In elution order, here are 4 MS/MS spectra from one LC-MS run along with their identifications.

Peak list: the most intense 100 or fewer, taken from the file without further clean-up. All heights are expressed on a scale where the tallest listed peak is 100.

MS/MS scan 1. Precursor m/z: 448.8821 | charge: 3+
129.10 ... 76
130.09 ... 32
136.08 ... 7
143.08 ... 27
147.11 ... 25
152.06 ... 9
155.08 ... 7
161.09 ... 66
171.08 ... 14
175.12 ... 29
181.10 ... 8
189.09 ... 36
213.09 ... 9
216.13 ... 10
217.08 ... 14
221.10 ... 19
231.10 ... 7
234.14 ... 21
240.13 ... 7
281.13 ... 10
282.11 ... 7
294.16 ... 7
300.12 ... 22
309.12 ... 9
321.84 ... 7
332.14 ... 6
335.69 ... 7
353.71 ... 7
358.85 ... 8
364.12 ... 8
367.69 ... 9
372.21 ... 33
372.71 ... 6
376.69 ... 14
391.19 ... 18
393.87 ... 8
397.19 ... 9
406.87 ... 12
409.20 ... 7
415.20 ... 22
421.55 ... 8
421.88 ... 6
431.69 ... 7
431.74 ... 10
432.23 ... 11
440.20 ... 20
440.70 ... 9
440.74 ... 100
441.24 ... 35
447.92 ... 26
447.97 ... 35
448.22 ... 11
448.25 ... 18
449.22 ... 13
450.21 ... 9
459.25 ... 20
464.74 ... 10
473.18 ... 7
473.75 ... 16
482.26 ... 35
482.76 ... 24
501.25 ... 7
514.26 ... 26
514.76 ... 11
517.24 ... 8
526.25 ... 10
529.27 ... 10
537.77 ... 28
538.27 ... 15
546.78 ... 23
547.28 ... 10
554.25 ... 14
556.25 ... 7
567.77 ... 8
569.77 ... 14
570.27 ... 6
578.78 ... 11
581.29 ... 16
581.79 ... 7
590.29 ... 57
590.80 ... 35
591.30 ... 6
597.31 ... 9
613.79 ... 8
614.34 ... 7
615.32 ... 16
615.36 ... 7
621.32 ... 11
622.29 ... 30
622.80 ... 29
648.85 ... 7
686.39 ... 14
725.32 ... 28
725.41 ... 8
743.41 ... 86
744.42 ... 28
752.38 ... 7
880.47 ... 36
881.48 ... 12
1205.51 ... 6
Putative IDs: {"TSEM(ox)HGARPGASK": "firm, 99%"}
Error: -0.5 ppm
Identified fragments:
ion	m/z
y9++	440.74
y8	743.41
y1-H2O	129.10
a2	161.09
y12-CH4SO++	590.29
y9	880.47
b2	189.09
y10-CH4SO++	482.26
y9++ iso1	441.24
y12-CH4SO++ iso1	590.80
y8++	372.21
y1-NH3	130.09
y12++	622.29
y12++ iso1	622.80
y8 iso1	744.42
y10++	514.26
y1	147.11
y10-CH4SO++ iso1	482.76
y11-CH4SO++	546.78
y12+++	415.20
b3-H2O	300.12
y2	234.14
y5	459.25
b2-H2O	171.08
y11-H2O++	569.77
int. SE	217.08
y7	686.39
y9 iso1	881.48
y11++	578.78
y10++ iso1	514.76
y11-CH4SO++ iso1	547.28
y9-H2O++	431.74
y2-H2O	216.13
y8-H2O	725.41
int. SEM(ox)	364.12
b11++	556.25
int. PG	155.08
y6	615.36
y8++ iso1	372.71
y11-H2O++ iso1	570.27
y12-CH4SO++ iso2	591.30

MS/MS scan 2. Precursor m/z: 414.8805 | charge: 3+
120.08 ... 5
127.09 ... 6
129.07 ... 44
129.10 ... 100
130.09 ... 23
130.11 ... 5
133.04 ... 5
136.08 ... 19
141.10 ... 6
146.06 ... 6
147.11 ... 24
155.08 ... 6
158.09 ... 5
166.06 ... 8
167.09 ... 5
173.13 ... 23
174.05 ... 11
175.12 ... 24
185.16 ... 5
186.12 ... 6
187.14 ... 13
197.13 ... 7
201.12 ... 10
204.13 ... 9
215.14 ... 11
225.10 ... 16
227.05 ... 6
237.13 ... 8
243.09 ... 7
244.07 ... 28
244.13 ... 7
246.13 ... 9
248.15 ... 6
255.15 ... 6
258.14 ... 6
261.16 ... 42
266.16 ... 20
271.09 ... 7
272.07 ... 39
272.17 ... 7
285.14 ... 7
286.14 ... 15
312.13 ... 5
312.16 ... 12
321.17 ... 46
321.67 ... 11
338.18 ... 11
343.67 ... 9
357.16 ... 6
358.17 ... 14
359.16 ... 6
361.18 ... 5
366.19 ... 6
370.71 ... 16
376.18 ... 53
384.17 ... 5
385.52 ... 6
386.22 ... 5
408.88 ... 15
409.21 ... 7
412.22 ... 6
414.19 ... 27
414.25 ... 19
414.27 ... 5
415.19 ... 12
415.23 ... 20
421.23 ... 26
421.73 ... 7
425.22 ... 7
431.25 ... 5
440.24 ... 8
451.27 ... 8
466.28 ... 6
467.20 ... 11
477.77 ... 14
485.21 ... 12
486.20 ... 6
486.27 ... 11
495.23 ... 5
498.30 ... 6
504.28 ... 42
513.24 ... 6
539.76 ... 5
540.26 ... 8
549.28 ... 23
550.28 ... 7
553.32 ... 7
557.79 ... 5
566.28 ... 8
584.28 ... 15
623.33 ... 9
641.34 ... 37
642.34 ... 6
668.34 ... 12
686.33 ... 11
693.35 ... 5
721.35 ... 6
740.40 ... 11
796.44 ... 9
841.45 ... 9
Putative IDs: {"QC(cam)LTVHKN(deam)GGK": "firm, 99%"}
Error: +0.8 ppm
Identified fragments:
ion	m/z
y1-H2O	129.10
y4	376.18
y6++	321.17
y5	504.28
y3	261.16
b2-NH3	272.07
y6	641.34
y8++	421.23
y1	147.11
int. TV-CO	173.13
y10-NH3++	549.28
y1-NH3	130.09
int. HK	266.16
y7++	370.71
b5-H2O	584.28
p-H2O+++	408.88
y9++	477.77
y4-H2O	358.17
int. LT-CO	187.14
b4-H2O	485.21
y7	740.40
int. TVH	338.18
y6++ iso1	321.67
int. LT	215.14
int. TV	201.12
y8	841.45
y2	204.13
int. VH	237.13
int. LTVH	451.27
y8++ iso1	421.73
p-H2O+++ iso1	409.21
y3-NH3	244.13
b7-H2O++	425.22
int. LT-H2O	197.13
b2-H2O	271.09
b4-NH3	486.20
y8-H2O++	412.22
y2-H2O	186.12
int. TVHK	466.28
b6-H2O	721.35
y4-NH3	359.16
y6 iso1	642.34
b3-H2O	384.17
y10++	557.79
b10-H2O++	539.76
immonium C(cam)	133.04
b6-H2O++	361.18
y1-H2O iso1	130.11

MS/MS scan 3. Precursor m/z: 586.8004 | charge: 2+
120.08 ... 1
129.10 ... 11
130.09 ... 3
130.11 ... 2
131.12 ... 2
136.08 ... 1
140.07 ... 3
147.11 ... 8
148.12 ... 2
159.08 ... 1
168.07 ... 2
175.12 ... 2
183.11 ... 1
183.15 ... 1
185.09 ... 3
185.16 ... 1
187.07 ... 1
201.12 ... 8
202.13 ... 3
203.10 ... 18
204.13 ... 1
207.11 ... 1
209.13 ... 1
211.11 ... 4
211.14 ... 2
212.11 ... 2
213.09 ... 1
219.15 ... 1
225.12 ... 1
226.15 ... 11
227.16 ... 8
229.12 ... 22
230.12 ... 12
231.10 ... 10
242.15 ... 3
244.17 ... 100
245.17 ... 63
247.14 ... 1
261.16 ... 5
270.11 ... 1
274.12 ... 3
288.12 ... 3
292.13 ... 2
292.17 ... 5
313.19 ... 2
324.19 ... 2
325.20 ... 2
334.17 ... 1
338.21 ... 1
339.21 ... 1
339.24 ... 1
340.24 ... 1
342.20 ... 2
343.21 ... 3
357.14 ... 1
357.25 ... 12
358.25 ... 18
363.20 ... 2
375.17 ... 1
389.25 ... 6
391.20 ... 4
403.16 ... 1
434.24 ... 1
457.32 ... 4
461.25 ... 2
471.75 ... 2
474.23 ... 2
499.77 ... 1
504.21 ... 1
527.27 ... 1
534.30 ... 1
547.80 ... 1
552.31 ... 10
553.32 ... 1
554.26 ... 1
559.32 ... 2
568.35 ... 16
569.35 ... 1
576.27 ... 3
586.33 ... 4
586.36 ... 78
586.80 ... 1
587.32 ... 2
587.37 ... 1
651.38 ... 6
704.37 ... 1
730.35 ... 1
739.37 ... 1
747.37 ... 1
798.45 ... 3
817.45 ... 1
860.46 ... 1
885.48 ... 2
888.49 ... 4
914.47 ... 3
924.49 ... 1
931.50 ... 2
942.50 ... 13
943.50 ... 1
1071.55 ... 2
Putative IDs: {"TEGSFVYKGGK": "firm, 99%"}
Error: -0.9 ppm
Identified fragments:
ion	m/z
a2	203.10
y9	942.50
y1-H2O	129.10
y5	552.31
b2	231.10
y1	147.11
y4	389.25
y6	651.38
y3	261.16
int. GSFV	391.20
y7	798.45
int. GSF-H2O	274.12
y1-NH3	130.09
b3	288.12
y1 iso1	148.12
y8	885.48
int. GSF	292.13
y1-H2O iso1	130.11
y9++	471.75
y10	1071.55
y10-H2O++	527.27
y9-H2O	924.49
b3-H2O	270.11
y9 iso1	943.50
p++	586.80
immonium F	120.08
b4-H2O	357.14
int. SFV	334.17
immonium Y	136.08
b5-H2O	504.21
y2	204.13
b2-H2O	213.09
y5 iso1	553.32
y8-H2O++	434.24

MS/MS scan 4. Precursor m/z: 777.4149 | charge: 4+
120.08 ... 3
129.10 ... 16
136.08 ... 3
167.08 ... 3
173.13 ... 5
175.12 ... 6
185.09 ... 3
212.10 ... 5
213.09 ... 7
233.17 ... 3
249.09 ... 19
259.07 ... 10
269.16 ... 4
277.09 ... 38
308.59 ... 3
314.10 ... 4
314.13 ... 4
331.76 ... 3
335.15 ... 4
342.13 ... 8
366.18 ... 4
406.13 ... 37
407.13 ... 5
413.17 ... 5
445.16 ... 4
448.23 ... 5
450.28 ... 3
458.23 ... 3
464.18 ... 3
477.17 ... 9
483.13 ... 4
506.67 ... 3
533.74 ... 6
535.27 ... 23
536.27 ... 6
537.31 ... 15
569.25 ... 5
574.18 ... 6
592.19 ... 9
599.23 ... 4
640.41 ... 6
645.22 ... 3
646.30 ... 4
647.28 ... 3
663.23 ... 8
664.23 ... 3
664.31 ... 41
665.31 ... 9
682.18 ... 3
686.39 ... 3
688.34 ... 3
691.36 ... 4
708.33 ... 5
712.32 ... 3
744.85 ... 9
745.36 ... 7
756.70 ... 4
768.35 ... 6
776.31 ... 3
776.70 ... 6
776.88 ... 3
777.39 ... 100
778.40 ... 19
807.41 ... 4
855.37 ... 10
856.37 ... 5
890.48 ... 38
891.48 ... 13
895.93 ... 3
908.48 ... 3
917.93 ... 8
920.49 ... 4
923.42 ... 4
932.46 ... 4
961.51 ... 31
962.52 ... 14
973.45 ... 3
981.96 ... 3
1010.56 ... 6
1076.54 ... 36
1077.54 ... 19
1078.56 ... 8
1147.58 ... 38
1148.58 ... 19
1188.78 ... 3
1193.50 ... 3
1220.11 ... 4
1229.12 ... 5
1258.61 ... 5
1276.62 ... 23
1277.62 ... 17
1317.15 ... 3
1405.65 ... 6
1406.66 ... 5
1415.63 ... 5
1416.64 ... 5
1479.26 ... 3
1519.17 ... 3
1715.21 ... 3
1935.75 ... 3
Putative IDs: {"LRGLAVGIALVMYGRMEEADALIESLC(cam)R": "good, 90%"}
Error: +5.4 ppm
Identified fragments:
ion	m/z
y5	664.31
y7	890.48
y10	1147.58
y9	1076.54
y8	961.51
y11	1276.62
y4	535.27
y9 iso1	1077.54
y10 iso1	1148.58
y11 iso1	1277.62
y8 iso1	962.52
y7 iso1	891.48
y5 iso1	665.31
y1	175.12
y12	1405.65
y4 iso1	536.27
y12 iso1	1406.66
y3	448.23
y11-H2O	1258.61
y5-H2O	646.30
int. EEAD	445.16
y2	335.15
immonium Y	136.08
y5-NH3	647.28

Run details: Sample from Homo sapiens. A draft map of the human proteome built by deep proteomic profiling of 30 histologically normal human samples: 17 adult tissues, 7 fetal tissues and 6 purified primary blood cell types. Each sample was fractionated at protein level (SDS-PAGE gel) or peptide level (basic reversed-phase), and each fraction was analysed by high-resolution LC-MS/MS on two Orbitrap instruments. Recorded for this sample: clinical group: histologically normal; time: fetal; material: testis; extract: basic reversed-phase peptide fractionation; method: basic reversed-phase fractionation, LTQ Orbitrap Elite; fraction: 19. Note that fragmentation was by HCD.